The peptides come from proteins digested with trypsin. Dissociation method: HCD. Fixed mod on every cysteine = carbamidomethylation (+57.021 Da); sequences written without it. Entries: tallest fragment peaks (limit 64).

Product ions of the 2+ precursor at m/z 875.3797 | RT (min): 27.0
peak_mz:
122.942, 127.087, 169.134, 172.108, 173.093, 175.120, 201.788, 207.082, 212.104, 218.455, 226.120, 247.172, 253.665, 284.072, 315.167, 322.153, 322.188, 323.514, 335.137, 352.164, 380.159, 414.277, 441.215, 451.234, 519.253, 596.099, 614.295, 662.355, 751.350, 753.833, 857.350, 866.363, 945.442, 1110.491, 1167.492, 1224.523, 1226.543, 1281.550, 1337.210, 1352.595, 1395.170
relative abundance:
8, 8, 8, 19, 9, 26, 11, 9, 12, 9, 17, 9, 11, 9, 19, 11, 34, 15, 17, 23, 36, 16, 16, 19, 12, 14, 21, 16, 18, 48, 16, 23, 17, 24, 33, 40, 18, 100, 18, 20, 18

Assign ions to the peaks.
175.120 y1, 322.188 y2, 451.234 y3, 614.295 y4, 751.350 y5, 1110.491 y10, 1167.492 y11, 1224.523 y12, 1281.550 y13, 1352.595 y14, 753.833 y16(2+), 380.159 b5-18, 866.363 precursor-18(2+), 212.104 internal GGP, 226.120 internal PGA

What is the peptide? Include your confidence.
EGGPGAGGGGGGGMHYEFR
Certainty: 99%

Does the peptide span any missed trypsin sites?
No.